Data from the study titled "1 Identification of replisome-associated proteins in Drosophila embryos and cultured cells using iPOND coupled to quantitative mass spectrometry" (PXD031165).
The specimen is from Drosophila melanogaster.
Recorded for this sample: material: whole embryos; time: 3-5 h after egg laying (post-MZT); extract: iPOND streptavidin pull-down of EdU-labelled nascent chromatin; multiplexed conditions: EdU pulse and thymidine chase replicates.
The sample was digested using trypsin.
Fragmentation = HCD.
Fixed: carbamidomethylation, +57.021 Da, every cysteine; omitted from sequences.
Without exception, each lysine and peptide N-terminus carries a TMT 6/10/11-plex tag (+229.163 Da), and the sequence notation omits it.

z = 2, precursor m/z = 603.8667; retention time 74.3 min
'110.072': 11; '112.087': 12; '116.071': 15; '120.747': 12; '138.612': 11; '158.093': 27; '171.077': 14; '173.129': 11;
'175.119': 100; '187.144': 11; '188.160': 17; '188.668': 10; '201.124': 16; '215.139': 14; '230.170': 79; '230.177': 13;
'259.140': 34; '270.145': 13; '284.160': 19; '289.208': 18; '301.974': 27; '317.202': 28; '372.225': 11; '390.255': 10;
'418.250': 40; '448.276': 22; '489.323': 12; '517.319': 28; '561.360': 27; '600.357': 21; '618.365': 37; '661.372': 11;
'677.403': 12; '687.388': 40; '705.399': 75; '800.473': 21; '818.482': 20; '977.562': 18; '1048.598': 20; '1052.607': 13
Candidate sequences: {"STVTSLLTR": 0.99}
PTMs: only the fixed ones | Chemical formula: C49[13C]4H96N13[15N]O17 | Precursor error: +0.5 ppm | Intensity explained: 71% | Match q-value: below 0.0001 | Source protein: Cytosolic Fe-S cluster assembly factor Nubp1 homolog (Nubp1, Q9VJI9) | Location: 70-78
Fragment annotation: 175.119: y1, 317.202: b1, 418.250: b2, 517.319: b3, 618.365: b4, 705.399: b5, 818.482: b6, 158.093: y1-NH3, 259.140: y2-NH3, 372.225: y3-NH3, 600.357: b4-H2O, 687.388: b5-H2O, 800.473: b6-H2O, 289.208: a1, 390.255: a2, 489.323: a3, 677.403: a5, 173.129: internal TV-CO, 187.144: internal LT-CO, 201.124: internal TV, 215.139: internal LT, 112.087: imm. R-NH3, 230.170: tag ion